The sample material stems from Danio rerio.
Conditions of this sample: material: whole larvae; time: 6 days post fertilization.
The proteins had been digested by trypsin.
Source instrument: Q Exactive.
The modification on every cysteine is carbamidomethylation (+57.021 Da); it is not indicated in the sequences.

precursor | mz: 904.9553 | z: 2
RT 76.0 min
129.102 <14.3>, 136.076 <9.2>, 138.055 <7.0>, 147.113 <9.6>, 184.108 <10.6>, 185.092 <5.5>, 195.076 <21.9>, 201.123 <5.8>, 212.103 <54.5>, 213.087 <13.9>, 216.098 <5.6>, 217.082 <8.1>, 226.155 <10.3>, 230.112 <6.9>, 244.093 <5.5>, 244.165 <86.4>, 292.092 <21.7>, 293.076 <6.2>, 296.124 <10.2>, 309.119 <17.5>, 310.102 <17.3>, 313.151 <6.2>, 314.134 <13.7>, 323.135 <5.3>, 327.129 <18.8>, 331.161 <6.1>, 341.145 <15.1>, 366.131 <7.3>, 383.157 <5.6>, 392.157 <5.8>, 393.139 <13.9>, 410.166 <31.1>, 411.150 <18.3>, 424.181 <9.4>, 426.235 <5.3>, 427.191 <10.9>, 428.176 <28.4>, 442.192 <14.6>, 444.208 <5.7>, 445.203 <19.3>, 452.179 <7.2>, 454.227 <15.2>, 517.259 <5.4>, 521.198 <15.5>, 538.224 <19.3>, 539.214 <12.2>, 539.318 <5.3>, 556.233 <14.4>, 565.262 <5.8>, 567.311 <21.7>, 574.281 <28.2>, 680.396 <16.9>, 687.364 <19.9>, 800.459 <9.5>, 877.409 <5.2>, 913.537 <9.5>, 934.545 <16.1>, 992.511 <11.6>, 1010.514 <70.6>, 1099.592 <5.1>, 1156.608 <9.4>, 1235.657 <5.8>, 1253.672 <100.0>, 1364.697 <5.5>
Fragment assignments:
147.113	y1 +K
244.165	y2 +P
517.259	y5 +GTD
574.281	y6 +G
687.364	y7 +L
913.537	y9 +LL
1099.592	y11 +GE
1156.608	y12 +G
1253.672	y13 +P
212.103	b2 +NP
327.129	b3 +D
428.176	b4 +T
556.233	b5 +Q
129.102	y1-H2O
226.155	y2-H2O
1235.657	y13-H2O
1364.697	y14-NH3
195.076	b2-NH3
309.119	b3-H2O
310.102	b3-NH3
410.166	b4-H2O
411.150	b4-NH3
538.224	b5-H2O
539.214	b5-NH3
184.108	a2
185.092	PD-CO internal
213.087	PD internal
216.098	GGT internal
217.082	DT internal
230.112	TQ internal
244.093	GGE internal
296.124	PDT-H2O internal
314.134	PDT internal
341.145	PGGE internal
442.192	PDTQ internal
454.227	PGGEL internal
567.311	PGGELL internal
Match: NPDTQPGGELLLGGTDPK
Probability: 0.99
Chemical formula: C77H125N21O29; Calculated mass: 1807.8952 Da; Bond coverage: 12 of 17; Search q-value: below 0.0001; Source protein: Cathepsin D (ctsd, Q8AWD9); Protein positions: 222-239; Protein's organism: Danio rerio; Neutral mass: 1807.896 Da; Residues the ladder does not order: N1-P2, G8-E9, G14-D16